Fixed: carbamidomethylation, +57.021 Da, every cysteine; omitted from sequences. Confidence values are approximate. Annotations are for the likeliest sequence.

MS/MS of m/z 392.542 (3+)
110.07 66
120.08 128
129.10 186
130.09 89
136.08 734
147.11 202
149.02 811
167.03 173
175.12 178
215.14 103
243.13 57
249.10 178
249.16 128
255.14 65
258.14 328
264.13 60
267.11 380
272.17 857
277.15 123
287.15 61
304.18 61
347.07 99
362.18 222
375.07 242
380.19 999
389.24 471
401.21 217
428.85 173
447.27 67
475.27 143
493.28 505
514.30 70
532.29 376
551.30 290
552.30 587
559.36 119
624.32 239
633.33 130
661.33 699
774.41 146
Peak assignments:
- 147.11: y(1)+ +K
- 389.24: y(3)+ +LE
- 552.30: y(4)+ +Y
- 267.11: b(2)+ +EH
- 380.19: b(3)+ +L
- 493.28: b(4)+ +L
- 624.32: b(5)+ +M
- 129.10: y(1)-H2O+
- 130.09: y(1)-NH3+
- 258.14: y(2)-H2O+
- 249.10: b(2)-H2O+
- 362.18: b(3)-H2O+
- 475.27: b(4)-H2O+
- 215.14: internal-LE-CO
- 243.13: internal-LE
- 249.16: internal-YL-CO
- 277.15: internal-YL
- 110.07: H immonium
- 136.08: Y immonium
Candidate: EHLLMYLEK
Assignment confidence: 0.99
Modified residues: none
Elemental formula: C54H86N12O15S
Bonds covered: 6 of 8
Protein match: Tropomodulin-2 (TMOD2, Q9NZR1)
Taxon: Homo sapiens

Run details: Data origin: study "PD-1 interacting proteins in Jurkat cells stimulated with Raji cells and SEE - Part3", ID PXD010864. Sample organism: Homo sapiens. Conditions of this sample: strain: Jurkat T cells with Raji B cells; material: cell lysate; extract: Strep-Tactin affinity purification of PD-1 complexes. Protein digestion was performed with trypsin. Mass spectrometer used: Orbitrap Fusion Lumos. Fragment m/z values are singly charged equivalents where a charge could be assigned, and as recorded otherwise.